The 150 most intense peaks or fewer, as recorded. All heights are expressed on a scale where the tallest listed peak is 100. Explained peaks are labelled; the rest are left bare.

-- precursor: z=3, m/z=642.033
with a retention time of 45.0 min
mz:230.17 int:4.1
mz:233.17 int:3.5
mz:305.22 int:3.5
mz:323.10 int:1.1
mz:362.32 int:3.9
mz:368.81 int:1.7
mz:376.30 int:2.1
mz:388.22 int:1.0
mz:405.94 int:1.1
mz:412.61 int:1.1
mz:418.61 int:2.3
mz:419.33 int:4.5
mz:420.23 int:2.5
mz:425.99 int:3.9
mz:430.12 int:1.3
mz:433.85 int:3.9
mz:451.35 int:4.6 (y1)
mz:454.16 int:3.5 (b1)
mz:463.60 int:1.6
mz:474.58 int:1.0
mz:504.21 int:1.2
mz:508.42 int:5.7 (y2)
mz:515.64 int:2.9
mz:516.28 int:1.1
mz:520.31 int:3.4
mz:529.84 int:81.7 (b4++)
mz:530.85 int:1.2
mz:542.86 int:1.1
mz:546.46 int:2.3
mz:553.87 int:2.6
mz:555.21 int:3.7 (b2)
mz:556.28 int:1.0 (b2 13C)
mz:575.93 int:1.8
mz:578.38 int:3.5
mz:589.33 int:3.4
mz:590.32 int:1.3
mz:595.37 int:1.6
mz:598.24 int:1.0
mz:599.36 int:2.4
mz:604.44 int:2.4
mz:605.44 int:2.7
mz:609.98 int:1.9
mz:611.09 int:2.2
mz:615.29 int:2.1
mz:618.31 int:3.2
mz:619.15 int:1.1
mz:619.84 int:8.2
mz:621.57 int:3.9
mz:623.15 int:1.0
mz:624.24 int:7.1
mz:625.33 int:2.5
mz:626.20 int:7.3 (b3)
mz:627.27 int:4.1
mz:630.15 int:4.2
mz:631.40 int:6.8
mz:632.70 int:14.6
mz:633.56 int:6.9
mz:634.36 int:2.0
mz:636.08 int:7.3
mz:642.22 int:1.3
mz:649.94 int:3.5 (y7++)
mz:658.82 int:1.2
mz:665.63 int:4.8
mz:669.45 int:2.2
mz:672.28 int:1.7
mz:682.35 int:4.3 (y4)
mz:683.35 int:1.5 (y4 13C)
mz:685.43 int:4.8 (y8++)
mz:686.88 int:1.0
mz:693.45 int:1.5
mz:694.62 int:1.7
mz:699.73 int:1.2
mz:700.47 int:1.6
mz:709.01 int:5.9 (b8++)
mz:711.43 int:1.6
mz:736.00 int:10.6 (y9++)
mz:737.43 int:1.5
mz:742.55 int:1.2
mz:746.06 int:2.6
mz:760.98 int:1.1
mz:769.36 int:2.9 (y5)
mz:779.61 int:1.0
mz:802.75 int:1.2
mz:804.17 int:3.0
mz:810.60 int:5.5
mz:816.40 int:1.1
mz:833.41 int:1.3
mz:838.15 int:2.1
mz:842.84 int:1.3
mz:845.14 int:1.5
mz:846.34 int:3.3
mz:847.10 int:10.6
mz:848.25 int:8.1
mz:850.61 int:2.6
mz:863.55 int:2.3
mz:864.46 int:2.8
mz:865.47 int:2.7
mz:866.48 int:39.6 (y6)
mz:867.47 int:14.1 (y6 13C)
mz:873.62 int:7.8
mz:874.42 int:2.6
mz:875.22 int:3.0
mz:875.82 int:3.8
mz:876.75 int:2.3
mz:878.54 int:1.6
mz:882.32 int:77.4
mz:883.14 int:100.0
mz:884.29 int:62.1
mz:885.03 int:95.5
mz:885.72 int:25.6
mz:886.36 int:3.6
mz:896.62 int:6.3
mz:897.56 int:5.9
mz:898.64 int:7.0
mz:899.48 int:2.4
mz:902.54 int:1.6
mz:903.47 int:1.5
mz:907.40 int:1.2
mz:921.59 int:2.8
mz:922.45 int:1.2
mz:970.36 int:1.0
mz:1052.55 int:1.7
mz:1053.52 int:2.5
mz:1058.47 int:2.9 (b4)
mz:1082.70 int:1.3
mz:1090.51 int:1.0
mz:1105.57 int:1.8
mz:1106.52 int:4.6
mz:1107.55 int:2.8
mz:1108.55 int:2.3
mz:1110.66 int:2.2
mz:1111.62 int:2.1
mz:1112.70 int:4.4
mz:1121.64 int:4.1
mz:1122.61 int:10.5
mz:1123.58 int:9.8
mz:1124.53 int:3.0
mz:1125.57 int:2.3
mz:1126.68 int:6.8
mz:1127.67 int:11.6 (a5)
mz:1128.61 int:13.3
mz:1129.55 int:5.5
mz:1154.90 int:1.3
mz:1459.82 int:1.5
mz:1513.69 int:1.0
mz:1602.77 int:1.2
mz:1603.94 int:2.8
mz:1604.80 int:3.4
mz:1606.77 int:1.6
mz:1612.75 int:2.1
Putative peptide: [TMTpro]-C[Methylthio]TAK[TMTpro]PSSSGK[TMTpro]
Confidence: 99%
Alternatives: none found
Elemental formula: C63[13C]21H145N15[15N]6O24S2
Share of listed intensity explained: 22%
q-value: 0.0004
From protein: Serine/threonine-protein phosphatase 2A 56 kDa regulatory subunit delta isoform (PPP2R5D, Q14738)
Location: 17-26
Observed mass: 1923.077 Da

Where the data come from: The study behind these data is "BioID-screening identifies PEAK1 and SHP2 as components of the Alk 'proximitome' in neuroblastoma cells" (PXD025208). The biological material was derived from Homo sapiens. Proteins were digested with trypsin. The instrument in this experiment was Orbitrap Fusion Lumos; ions were fragmented by CID. MS2 resolution: low (0.5 m/z tolerance).